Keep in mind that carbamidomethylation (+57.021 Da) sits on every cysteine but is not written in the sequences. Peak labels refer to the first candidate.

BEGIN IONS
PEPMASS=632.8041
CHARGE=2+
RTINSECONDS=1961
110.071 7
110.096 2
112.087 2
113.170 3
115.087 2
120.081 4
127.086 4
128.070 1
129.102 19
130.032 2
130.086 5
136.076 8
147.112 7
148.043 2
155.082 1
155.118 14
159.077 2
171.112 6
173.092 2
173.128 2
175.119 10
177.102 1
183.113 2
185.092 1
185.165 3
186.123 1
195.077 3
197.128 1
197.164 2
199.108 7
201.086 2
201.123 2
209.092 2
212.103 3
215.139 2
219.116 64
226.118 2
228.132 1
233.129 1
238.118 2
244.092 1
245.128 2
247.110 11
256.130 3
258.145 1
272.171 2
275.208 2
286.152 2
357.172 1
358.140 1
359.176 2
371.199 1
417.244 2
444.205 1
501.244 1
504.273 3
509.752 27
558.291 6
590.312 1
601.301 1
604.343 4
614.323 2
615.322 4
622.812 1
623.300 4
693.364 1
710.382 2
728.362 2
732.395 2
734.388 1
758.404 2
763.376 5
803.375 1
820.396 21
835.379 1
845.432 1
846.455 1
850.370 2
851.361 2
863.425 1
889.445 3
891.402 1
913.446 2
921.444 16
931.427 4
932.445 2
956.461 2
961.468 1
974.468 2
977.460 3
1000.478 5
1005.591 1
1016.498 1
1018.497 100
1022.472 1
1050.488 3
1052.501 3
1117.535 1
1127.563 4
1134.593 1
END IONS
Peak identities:
y1 +R	175.119
y3 +LE	417.244
y4 +S	504.273
y7 +MGA	763.376
y8 +G	820.396
y9 +T	921.444
y10 +P	1018.497
y10++	509.752
b2 +M[+15.9949]V	247.110
y2-H2O	286.152
y5-NH3	558.291
y6-H2O	614.323
y8-NH3	803.375
y10-H2O	1000.478
b2-CH4SO	183.113
a2	219.116
internal TG	159.077
internal PT-CO	171.112
internal SL-CO	173.128
internal VP	197.128
internal PT	199.108
internal SL	201.123
internal PTG-H2O	238.118
internal PTG	256.130
Imm-R-NH3	112.087
Call: M[+15.9949]VPTGMGASLER
Conf.: 0.99
Molecular formula: C51H89N15O18S2
Calculated monoisotopic mass: 1263.5951 Da
Mass error: -1.2 ppm
Matched intensity: 61%
Bonds covered: 7 of 11
Protein: Heterogeneous nuclear ribonucleoprotein M (Hnrnpm, Q9D0E1)
Neutral mass: 1263.594 Da
Residues whose order the peaks leave open: M1-V2, M6-A8, L10-E11

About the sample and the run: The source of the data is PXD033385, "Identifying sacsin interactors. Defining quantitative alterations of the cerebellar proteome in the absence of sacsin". Species listed for the study: Homo sapiens and Mus musculus. The study asks what sacsin, the protein lost in the neurodegenerative ataxia ARSACS, does in neurons. Endogenous sacsin was immunoprecipitated from SH-SY5Y cells differentiated into neurons, with SACS knockout cells as the negative control, to find its interactors. Label-free proteomics compared cerebella of 5-month-old Sacs knockout and wild-type mice (3 each, each injected twice). Recorded for this sample: strain: C57BL/6; material: cerebellum; genotype: Sacs knockout; extract: whole tissue lysate (8 M urea); method: Orbitrap Exploris 480. Protease: trypsin. Fragmentation: HCD.